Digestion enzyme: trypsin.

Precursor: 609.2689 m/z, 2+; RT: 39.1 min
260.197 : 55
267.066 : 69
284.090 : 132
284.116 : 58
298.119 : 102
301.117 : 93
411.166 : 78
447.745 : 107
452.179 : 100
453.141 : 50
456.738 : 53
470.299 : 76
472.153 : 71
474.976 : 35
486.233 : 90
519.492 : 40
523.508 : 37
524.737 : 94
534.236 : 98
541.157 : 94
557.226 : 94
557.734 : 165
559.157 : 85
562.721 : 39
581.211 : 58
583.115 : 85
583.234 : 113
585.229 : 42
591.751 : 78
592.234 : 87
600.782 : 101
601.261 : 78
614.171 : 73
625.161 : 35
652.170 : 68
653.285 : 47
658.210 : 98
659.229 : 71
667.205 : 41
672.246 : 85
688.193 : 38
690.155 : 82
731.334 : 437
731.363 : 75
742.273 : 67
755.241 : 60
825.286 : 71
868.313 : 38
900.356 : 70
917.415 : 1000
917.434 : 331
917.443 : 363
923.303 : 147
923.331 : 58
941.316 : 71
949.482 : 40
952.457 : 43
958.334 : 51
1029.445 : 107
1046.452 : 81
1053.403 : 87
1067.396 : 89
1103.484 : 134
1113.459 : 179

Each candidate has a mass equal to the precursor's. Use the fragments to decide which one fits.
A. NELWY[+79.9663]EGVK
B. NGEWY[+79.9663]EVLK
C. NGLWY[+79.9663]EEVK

B: NGEWY[+79.9663]EVLK. b and y ions with a match: 1 for A, 7 for B and 2 for C.

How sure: almost certain
What each peak is: 917.415 = y6, 731.334 = y5, 1103.484 = y8, 284.090 = b3-NH3, 1029.445 = y7-NH3, 301.117 = b3, 1053.403 = b8-H2O, 559.157 = internal EWY[+79.9663], 1046.452 = y7, 470.299 = y4-H2O, 941.316 = b7-NH3, 260.197 = y2, 958.334 = b7, 585.229 = internal Y[+79.9663]EVL